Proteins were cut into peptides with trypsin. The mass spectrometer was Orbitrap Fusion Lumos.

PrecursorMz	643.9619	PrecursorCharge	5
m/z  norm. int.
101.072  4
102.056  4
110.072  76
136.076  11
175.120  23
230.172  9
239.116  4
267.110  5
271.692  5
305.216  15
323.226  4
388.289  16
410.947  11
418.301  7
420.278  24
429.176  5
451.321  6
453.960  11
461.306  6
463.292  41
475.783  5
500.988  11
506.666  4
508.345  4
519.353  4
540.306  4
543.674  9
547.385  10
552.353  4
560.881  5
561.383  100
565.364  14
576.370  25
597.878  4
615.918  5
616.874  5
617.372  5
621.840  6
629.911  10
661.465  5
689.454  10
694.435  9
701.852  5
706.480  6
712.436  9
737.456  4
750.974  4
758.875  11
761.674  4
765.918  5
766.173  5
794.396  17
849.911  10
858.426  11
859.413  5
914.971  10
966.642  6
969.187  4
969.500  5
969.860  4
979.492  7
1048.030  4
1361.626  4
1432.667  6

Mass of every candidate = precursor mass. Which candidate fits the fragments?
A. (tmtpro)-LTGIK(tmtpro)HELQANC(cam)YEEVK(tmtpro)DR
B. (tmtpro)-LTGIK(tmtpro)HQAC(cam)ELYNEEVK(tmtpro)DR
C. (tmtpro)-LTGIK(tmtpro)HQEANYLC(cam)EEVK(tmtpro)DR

(tmtpro)-LTGIK(tmtpro)HELQANC(cam)YEEVK(tmtpro)DR, listed as A.

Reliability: near certain
Annotated peaks: 175.120: y1 +R | 475.783: y5^2 | 540.306: y6^2 +E | 621.840: y7^2 +Y | 701.852: y8^2 +C(cam) | 758.875: y9^2 +N | 794.396: y10^2 +A | 858.426: y11^2 +Q | 914.971: y12^2 +L | 979.492: y13^2 +E | 1048.030: y14^2 +H | 418.301: b1 +(tmtpro)-L | 519.353: b2 +T | 576.370: b3 +G | 689.454: b4 +I | 561.383: b5^2 +K(tmtpro) | 629.911: b6^2 +H | 420.278: b6^3 | 694.435: b7^2 +E | 463.292: b7^3 | 750.974: b8^2 +L | 500.988: b8^3 | 543.674: b9^3 +Q | 849.911: y11-17^2 | 239.116: int(HE-28) | 267.110: int(HE) | 101.072: Q immonium | 102.056: E immonium | 110.072: H immonium | 136.076: Y immonium | 305.216: tag ion